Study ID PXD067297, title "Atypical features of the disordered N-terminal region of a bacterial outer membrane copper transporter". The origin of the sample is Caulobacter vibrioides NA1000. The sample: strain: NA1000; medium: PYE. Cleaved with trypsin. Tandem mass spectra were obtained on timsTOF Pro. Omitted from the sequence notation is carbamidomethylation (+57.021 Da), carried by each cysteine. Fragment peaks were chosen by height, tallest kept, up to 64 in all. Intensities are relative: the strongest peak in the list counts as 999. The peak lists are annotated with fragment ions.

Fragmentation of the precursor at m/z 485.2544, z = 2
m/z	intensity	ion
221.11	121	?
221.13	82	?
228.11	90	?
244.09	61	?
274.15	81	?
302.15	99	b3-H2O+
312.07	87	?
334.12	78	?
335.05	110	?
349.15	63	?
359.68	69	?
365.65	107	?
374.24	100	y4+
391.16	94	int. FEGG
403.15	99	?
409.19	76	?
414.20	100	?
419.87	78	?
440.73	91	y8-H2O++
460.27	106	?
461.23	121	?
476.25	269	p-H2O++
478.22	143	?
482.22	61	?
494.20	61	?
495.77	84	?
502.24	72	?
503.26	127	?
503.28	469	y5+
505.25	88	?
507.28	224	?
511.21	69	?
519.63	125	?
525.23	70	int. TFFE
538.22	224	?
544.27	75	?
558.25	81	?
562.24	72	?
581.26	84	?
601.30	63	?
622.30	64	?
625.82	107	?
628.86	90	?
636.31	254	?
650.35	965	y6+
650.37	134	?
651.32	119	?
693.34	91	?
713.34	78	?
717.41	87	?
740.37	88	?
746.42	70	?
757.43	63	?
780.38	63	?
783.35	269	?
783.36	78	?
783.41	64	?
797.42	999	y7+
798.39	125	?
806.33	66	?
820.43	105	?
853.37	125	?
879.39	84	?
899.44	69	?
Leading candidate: ATFFEGGIK
Conf.: very high, 98%
Mods: none
Molecular formula: C46H68N10O13
Calculated monoisotopic mass: 968.4967 Da
Mass error: -2.6 ppm
Intensity explained: 37%
Cleavages seen: 4 of 8
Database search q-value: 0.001
From protein: Arylsulfatase family protein (CCNA_01230, A0A0H3C7G1)
Position in protein: 381-389
Taxon: Caulobacter vibrioides
Residues whose order the peaks leave open: A1-T2, G6-K9